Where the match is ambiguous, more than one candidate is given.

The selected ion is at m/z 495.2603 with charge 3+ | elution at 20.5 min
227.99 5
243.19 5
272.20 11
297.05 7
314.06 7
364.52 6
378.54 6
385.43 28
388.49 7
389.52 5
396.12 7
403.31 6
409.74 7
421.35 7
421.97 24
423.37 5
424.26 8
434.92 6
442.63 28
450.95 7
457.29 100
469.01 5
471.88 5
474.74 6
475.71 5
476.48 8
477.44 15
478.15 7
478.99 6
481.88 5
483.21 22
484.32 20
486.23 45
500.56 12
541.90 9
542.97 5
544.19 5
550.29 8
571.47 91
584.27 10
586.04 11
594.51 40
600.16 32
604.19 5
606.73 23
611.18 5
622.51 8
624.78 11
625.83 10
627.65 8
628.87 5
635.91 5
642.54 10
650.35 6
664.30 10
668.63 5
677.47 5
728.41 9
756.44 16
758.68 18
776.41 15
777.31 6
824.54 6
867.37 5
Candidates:
1) HSYLVQNAADIPR 99%
Modified residues: none | Cleavages seen: 7 of 12 | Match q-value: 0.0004 | Precursor neutral mass: 1482.759 Da
Fragment ions: y2 at 272.20, y3 at 385.43, b7^2 at 421.97, y8^2 at 442.63, b8^2 at 457.29, y4 at 500.56, y5 at 571.47, b5 at 600.16, b11^2 at 606.73, y6 at 642.54, b6 at 728.41, y7 at 756.44

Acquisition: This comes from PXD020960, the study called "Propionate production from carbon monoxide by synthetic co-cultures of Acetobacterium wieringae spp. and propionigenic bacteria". Species in the dataset: Acetobacterium wieringae and Anaerotignum neopropionicum DSM 3847. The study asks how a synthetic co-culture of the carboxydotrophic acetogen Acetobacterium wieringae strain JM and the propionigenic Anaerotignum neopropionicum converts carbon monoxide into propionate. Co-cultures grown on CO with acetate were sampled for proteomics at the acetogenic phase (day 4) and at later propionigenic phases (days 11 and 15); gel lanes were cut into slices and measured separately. Sample conditions: strain: Acetobacterium wieringae strain JM + Anaerotignum neopropionicum DSM 3847; material: cell pellet; treatment: carbon monoxide with 20 mM acetate; medium: basal medium with 1 mM formate, 0.1 g/L yeast extract, 20 mM acetate, CO/N2/CO2 (50:30:20) headspace; time: day 4; extract: SDS lysate, in-gel trypsin digest; fraction: gel slice 2. The proteins underwent trypsin digestion. MS2 spectra: CID, acquired on LTQ Orbitrap. Fragments were measured at unit resolution, so match them within 0.5 m/z.